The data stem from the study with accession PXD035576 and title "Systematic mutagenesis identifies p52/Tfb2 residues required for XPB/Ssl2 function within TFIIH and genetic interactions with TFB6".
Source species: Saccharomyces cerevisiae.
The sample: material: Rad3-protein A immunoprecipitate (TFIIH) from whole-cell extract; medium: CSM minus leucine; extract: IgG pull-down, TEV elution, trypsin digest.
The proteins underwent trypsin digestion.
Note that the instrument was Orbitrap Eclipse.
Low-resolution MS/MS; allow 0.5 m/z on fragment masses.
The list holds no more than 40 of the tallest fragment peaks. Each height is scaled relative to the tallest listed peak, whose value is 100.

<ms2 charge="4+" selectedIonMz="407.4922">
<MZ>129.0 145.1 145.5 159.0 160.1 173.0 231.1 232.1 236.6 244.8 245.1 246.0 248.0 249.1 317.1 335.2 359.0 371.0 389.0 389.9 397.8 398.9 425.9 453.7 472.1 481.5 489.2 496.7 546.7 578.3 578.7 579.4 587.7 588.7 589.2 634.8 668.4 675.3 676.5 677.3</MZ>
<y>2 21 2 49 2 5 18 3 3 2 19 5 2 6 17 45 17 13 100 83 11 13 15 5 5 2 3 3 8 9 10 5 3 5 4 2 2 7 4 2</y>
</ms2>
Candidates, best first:
* SVSSLPVSGFPPLIVK [very likely]
Formula: C77H127N17O21
Precursor mass error: +0.3 ppm
Matched intensity: 15%
Bonds covered: 2 of 15
Protein: Zinc finger protein STP4 (STP4, Q07351)
Position in protein: 214-229
Taxon: Saccharomyces cerevisiae
Order not shown by the fragments: S1-P12, I14-K16
Peak labels: 359.0: y3; 236.6: y4 2+; 578.7: b12 2+; 634.8: b13 2+; 159.0: a2